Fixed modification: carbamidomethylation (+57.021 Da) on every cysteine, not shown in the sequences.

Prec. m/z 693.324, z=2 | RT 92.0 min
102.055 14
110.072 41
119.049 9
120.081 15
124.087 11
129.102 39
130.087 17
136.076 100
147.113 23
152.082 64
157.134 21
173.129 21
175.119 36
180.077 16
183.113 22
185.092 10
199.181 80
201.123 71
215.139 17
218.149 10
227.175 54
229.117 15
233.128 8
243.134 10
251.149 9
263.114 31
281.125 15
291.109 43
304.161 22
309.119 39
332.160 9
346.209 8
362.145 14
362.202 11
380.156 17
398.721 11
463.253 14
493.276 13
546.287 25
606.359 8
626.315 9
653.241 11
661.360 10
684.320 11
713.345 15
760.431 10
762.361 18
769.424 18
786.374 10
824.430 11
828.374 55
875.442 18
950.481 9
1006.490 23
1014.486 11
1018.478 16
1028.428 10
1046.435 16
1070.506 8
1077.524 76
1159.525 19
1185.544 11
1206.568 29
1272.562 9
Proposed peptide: [Acetyl]-HEAMITDLEER (85%)
Modified residues: acetylation on the N-terminus; Molecular formula: C57H92N16O22S; Monoisotopic mass: 1384.6293 Da; Bond coverage: 8 of 10; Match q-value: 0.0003; Protein match: Myosin-9 (Myh9, Q8VDD5); Residues: 1025-1035; Order not fixed by the main ion series: T6-D7, L8-E9
Assignments: imm(E) = 102.055, imm(H) = 110.072, a1 = 152.082, y1 = 175.119, b1 = 180.077, a2 = 281.125, b2-18 = 291.109, y2 = 304.161, b2 = 309.119, b3-18 = 362.145, b3 = 380.156, y4 = 546.287, precursor-18^2 = 684.320, y6 = 762.361, y7 = 875.442, y8 = 1006.490, y9 = 1077.524, y10 = 1206.568

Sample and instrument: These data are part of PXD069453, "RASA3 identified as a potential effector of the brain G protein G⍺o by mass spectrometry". Sample origin: Mus musculus. Digestion: trypsin. Fragment spectra were generated by HCD and measured on Q Exactive Plus.